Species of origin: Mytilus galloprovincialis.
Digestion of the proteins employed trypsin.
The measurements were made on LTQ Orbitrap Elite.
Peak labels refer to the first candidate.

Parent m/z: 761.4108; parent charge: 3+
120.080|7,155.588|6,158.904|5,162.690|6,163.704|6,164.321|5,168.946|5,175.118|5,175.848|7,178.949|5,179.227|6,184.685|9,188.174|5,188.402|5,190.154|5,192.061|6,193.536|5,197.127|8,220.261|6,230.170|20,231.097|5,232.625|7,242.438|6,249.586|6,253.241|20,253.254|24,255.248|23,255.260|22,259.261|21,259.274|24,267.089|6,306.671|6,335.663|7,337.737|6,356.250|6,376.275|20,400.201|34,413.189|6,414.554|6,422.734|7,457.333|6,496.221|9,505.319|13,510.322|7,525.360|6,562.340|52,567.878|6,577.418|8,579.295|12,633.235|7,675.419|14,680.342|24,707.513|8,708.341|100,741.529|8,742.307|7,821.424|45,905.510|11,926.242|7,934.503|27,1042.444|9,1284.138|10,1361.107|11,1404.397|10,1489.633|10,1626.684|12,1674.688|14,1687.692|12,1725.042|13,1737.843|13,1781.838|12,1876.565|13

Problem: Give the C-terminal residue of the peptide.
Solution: Lysine, i.e. K.

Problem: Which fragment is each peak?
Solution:
120.080,immonium F
230.170,whole tag
376.275,y1
505.319,y2
562.340,y3
579.295,b3
675.419,y4
680.342,a4
708.341,b4
821.424,b5
905.510,y6
934.503,b6

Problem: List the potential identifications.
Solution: [TMT6plex]-SDFEILTGGDLTEIGEK[TMT6plex] (confident, 99%)

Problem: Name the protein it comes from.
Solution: ABC-type glutathione-S-conjugate transporter (MGAL_10B069087, A0A8B6BQI9), residues 754 to 770.

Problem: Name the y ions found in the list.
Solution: y1, y2, y3, y4 and y6.